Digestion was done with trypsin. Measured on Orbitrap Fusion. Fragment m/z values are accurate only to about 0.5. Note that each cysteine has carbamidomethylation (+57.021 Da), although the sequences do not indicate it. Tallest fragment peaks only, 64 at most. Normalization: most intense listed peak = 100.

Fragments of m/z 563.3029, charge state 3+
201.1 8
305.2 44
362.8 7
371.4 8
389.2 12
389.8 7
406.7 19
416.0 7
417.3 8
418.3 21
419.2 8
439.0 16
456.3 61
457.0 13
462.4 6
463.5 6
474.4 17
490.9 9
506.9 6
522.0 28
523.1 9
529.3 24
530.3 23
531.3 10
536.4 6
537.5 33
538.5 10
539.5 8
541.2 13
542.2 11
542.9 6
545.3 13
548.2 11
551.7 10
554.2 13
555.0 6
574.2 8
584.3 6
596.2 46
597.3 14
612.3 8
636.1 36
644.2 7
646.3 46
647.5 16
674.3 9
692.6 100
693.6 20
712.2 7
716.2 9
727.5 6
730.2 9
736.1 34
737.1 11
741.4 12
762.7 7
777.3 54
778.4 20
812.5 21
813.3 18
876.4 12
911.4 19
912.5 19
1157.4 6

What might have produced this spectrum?
LDLAQAEAVMDIISAK 99%

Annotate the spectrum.
305.2 is y(3), 389.2 is y(7)++, 406.7 is b(8)++, 418.3 is y(4), 419.2 is y(4) isotope, 439.0 is y(8)++, 456.3 is b(9)++, 474.4 is y(9)++, 522.0 is b(10)++, 541.2 is b(5), 574.2 is y(11)++, 584.3 is a(6), 612.3 is b(6), 636.1 is b(12)++, 646.3 is y(6), 647.5 is y(6) isotope, 674.3 is y(13)++, 692.6 is b(13)++, 730.2 is y(14)++, 736.1 is b(14)++, 741.4 is b(7), 777.3 is y(7), 778.4 is y(7) isotope, 812.5 is b(8), 876.4 is y(8), 911.4 is b(9), 1157.4 is b(11)

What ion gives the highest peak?
m/z: 692.6 | Ion: b(13)++ | Description: the first 13 residues (LDLAQAEAVMDII), charge 2+